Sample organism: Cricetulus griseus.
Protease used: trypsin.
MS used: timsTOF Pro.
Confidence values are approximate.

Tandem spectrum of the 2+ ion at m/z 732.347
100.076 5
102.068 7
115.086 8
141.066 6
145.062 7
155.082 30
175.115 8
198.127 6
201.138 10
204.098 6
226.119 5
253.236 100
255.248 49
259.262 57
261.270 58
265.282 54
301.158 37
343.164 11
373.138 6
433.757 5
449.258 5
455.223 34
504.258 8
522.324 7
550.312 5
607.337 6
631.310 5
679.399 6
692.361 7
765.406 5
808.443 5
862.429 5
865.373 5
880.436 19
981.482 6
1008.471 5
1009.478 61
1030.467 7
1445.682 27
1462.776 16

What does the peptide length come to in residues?
Number of residues: 13.

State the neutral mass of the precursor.
Multiplying (m/z − 1.00728) by 2 gives a neutral mass of 1462.679 Da.

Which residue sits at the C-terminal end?
That is glycine (G).

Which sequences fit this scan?
[+304.2071]-SGTGTGDEPGPQG (prob. 99%)

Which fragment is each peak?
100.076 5 none
102.068 7 none
115.086 8 none
141.066 6 none
145.062 7 none
155.082 30 none
175.115 8 none
198.127 6 none
201.138 10 none
204.098 6 y2
226.119 5 none
253.236 100 none
255.248 49 none
259.262 57 none
261.270 58 none
265.282 54 none
301.158 37 none
343.164 11 none
373.138 6 none
433.757 5 none
449.258 5 none
455.223 34 y5
504.258 8 none
522.324 7 a3
550.312 5 b3
607.337 6 b4
631.310 5 none
679.399 6 none
692.361 7 none
765.406 5 b6
808.443 5 none
862.429 5 b7-18
865.373 5 none
880.436 19 b7
981.482 6 a8
1008.471 5 none
1009.478 61 b8
1030.467 7 none
1445.682 27 none
1462.776 16 none